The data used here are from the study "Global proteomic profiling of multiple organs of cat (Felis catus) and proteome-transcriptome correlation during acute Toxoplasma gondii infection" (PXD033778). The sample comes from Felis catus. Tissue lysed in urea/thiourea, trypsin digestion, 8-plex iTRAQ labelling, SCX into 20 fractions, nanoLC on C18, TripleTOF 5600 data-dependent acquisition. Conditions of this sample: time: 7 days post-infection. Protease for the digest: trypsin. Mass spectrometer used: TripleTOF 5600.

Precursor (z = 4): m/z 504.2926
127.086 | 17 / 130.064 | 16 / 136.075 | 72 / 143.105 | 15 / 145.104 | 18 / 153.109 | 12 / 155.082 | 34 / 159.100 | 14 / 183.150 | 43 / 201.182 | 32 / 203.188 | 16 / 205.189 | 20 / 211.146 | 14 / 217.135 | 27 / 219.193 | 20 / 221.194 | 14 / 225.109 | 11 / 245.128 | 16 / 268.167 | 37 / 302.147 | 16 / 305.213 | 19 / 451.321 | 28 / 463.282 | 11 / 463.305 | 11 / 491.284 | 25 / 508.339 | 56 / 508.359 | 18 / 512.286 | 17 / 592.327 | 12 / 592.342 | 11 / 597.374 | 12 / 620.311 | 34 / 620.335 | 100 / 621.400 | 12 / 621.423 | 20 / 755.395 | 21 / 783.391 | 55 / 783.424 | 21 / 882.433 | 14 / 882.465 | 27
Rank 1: [iTRAQ8plex]-WEYVPLGPFLGK[iTRAQ8plex]
Reliability: 0.99
Other possibilities: none found
Modifications: an iTRAQ 8-plex tag on the N-terminus and an iTRAQ 8-plex tag on K12
Elemental formula: C85[13C]14H148N20[15N]2O22
Calculated mass: 2013.1549 Da
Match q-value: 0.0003
Protein: Fumarylacetoacetase (FAH, A0ABI7ZMZ2)
Position in protein: 242-253
Residues whose order the peaks leave open: W1-E2, P5-F9
Marked peaks: [(451.321, "y1"), (508.339, "y2"), (621.423, "y3"), (620.335, "b2"), (783.391, "b3"), (882.465, "b4"), (592.342, "a2"), (755.395, "a3"), (127.086, "internal GP-28"), (155.082, "internal GP"), (217.135, "internal PF-28"), (245.128, "internal PF"), (268.167, "internal PLG"), (512.286, "internal PLGPF"), (136.075, "imm. Y"), (305.213, "cleaved tag")]